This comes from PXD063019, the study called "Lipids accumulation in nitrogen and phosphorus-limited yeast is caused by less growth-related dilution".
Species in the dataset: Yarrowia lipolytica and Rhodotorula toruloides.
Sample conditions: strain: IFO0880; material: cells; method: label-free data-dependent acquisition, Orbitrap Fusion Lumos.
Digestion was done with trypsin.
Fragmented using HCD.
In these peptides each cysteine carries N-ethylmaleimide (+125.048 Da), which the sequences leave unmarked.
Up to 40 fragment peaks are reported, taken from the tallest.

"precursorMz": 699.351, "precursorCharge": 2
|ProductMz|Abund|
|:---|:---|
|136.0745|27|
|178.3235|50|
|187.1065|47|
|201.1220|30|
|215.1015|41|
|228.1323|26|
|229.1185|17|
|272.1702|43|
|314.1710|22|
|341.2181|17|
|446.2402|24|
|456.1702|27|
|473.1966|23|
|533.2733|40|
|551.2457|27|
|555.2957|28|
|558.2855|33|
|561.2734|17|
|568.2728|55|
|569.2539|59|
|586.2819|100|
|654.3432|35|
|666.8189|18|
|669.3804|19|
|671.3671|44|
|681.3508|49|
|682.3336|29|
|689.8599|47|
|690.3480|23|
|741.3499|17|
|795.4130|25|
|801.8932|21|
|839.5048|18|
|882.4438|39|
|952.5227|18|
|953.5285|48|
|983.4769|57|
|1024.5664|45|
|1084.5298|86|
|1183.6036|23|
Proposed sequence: DVVTTSYVSPAMK (0.99)
Molecular formula: C61H100N14O21S
Bond coverage: 7 of 12
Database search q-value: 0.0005
Residues the ladder does not order: D1-V2, Y7-V8, P10-K13
Peak labels: imm(Y) at 136.0745; a2 at 187.1065; b2 at 215.1015; b3 at 314.1710; y4 at 446.2402; y5 at 533.2733; parent-H2O^2 at 690.3480; y7 at 795.4130; y8 at 882.4438; y9 at 983.4769; y10 at 1084.5298; y11 at 1183.6036